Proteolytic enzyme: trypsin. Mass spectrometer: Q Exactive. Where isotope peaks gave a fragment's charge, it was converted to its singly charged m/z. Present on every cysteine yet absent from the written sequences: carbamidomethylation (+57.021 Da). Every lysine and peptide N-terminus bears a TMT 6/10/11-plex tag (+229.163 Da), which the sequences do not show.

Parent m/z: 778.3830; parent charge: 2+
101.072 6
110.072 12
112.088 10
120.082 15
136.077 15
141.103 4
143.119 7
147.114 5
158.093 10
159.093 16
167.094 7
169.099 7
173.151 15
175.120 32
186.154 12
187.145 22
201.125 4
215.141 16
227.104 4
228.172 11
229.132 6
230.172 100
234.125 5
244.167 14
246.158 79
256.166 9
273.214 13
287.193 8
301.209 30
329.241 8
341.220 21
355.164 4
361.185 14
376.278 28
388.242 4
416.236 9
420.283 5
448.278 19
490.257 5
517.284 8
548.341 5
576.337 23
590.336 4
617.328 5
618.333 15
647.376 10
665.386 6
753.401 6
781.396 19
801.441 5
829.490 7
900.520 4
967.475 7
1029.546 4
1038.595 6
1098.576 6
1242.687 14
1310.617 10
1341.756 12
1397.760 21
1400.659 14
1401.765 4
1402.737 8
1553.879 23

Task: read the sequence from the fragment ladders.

The precursor is at m/z 778.3830, its charge is 2+, and its neutral mass is 1554.751 Da.

y ladder as read from the C-terminus, with water plus a proton (19.018) as the base:
y1 175.120: +156.102 = R
y2 246.158: +71.038 = A
y3 361.185: +115.027 = D
Last y -> MH+ (whole peptide): 1194.57 = a stretch of undetermined residues

The b series goes from the N-terminus, and its starting value is a proton (1.007):
b1 287.193: +286.186 = G with the terminal +229.16
b2 416.236: +129.043 = E
b3 517.284: +101.048 = T
b4 618.333: +101.049 = T
b5 781.396: +163.063 = Y
b6 967.475: +186.079 = W
b ion 1310.617: +343.142 = a stretch of undetermined residues
Delta mass, final b ion to full peptide (MH+ minus water): 227.13 = maybe A + R, or L/I + N, or Q + V; order not shown

Between the cleavages of b 967.475 and y 361.185, by the precursor mass: 228.11 = maybe D + L/I, or E + V, or M + P; order not shown

Combined: GETTYW<228.11>DAR. These steps give only the mass of each gap.

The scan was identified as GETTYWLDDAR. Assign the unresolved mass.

- LD: calculated 228.111, observed 228.11
The whole peptide comes to 1554.752 Da, against 1554.751 measured.

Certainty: secure, 99%
What each peak is: [(175.120, "y1"), (246.158, "y2"), (361.185, "y3"), (287.193, "b1"), (416.236, "b2"), (517.284, "b3"), (618.333, "b4"), (781.396, "b5"), (967.475, "b6"), (1310.617, "b9"), (158.093, "y1-NH3"), (229.132, "y2-NH3"), (388.242, "a2"), (590.336, "a4"), (753.401, "a5"), (112.088, "immonium R-NH3"), (136.077, "immonium Y"), (159.093, "immonium W"), (230.172, "cleaved tag")]